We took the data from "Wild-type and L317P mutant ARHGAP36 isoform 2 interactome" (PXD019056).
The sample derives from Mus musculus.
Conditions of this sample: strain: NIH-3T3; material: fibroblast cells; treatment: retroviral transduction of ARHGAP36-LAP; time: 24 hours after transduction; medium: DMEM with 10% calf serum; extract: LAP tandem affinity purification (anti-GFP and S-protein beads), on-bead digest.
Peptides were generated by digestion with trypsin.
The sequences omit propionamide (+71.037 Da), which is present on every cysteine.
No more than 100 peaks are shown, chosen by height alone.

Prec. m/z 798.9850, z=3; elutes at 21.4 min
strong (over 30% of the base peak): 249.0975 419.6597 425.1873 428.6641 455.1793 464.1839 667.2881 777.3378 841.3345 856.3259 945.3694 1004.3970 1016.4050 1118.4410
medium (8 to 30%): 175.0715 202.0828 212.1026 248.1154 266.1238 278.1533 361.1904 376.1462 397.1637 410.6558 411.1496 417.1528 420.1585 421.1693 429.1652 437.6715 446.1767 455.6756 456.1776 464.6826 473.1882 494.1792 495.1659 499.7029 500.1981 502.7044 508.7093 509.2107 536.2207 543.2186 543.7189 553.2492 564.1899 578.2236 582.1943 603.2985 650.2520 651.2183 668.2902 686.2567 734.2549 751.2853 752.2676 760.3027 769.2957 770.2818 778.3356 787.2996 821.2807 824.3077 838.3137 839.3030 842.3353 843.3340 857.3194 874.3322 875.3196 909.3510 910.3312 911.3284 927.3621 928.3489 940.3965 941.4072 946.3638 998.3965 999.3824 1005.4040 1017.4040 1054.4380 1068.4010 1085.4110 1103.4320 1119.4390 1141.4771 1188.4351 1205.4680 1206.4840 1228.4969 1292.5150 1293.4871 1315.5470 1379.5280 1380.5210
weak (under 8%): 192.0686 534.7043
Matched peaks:
m/z 278.15: y2
m/z 425.19: y3
m/z 553.25: y4
m/z 667.29: y5
m/z 841.33: y6
m/z 421.17: y6^2
m/z 1004.40: y7
m/z 502.70: y7^2
m/z 1118.44: y8
m/z 1205.47: y9
m/z 1292.52: y10
m/z 1379.53: y11
m/z 266.12: b2
m/z 397.16: b3
m/z 686.26: b6
m/z 787.30: b7
m/z 874.33: b8
m/z 437.67: b8^2
m/z 945.37: b9
m/z 473.19: b9^2
m/z 1016.41: b10
m/z 508.71: b10^2
m/z 1103.43: b11
m/z 361.19: y3-CH4SO
m/z 536.22: y4-NH3
m/z 650.25: y5-NH3
m/z 777.34: y6-CH4SO
m/z 824.31: y6-NH3
m/z 940.40: y7-CH4SO
m/z 1054.44: y8-CH4SO
m/z 1141.48: y9-CH4SO
m/z 1188.44: y9-NH3
m/z 1228.50: y10-CH4SO
m/z 248.12: b2-H2O
m/z 249.10: b2-NH3
m/z 494.18: b4-H2O
m/z 495.17: b4-NH3
m/z 582.19: b5-NH3
m/z 769.30: b7-H2O
m/z 770.28: b7-NH3
m/z 856.33: b8-H2O
m/z 428.66: b8-H2O^2
m/z 927.36: b9-H2O
m/z 928.35: b9-NH3
m/z 464.18: b9-H2O^2
m/z 998.40: b10-H2O
m/z 999.38: b10-NH3
m/z 499.70: b10-H2O^2
m/z 500.20: b10-NH3^2
m/z 543.22: b11-H2O^2
m/z 175.07: int SS
m/z 202.08: int SN
m/z 376.15: int SSSN
m/z 417.15: int CNQ
m/z 564.19: int CNQM(ox)
m/z 429.17: b8-H2O^2+i
m/z 464.68: b9-H2O^2+i
m/z 509.21: b10^2+i
m/z 543.72: b11-H2O^2+i
m/z 668.29: y5+i
m/z 778.34: y6-CH4SO+i
m/z 842.34: y6+i
m/z 843.33: y6+2i
m/z 941.41: y7-CH4SO+i
m/z 1005.40: y7+i
m/z 1017.40: b10+i
m/z 1119.44: y8+i
m/z 1380.52: y11+i
Best candidate: QHMDSSTSAASSSNYCNQM(ox)MK (very likely) / QHMDSSTSAASSSNYCNQMM(ox)K (long shot)
The doubt is over which residue is modified.
Mods: oxidation on M19 | Formula: C92H147N29O38S4 | Calculated monoisotopic mass: 2393.9345 Da | Mass error: -0.5 ppm | Explained intensity: 73% | Cleavages seen: 16 of 20 | From protein: Ribonuclease pancreatic (RNASE1, P61823) | Position in protein: 37-57 | Residues whose order the peaks leave open: Q1-H2, D4-S6, M20-K21